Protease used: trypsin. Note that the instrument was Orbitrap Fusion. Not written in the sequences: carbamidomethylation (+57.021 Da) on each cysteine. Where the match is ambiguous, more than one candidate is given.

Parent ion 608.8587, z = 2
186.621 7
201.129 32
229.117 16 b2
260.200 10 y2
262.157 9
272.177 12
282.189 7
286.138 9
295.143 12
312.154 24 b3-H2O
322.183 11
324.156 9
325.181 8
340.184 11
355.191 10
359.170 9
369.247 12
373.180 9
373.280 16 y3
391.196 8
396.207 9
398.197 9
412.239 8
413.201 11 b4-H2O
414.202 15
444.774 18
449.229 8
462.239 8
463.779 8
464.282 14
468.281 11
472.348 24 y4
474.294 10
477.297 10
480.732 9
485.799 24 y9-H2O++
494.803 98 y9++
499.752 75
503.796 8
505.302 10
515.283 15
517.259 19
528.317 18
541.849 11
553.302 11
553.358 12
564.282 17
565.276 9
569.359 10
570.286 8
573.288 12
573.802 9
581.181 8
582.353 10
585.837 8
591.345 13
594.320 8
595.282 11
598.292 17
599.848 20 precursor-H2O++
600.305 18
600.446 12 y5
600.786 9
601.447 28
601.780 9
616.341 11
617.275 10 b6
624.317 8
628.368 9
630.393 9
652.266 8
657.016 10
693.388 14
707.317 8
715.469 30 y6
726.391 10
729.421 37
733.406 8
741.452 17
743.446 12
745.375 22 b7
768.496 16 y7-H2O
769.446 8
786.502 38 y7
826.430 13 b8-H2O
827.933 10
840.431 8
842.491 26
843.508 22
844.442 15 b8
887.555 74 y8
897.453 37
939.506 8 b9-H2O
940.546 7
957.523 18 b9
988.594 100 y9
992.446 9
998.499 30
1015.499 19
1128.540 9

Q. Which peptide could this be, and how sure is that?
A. DITTADKVLLK (prob. 0.99)

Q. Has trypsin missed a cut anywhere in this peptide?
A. Cleavage was missed after K7, for a total of 1.

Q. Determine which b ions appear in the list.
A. b2, b6, b7, b8 and b9.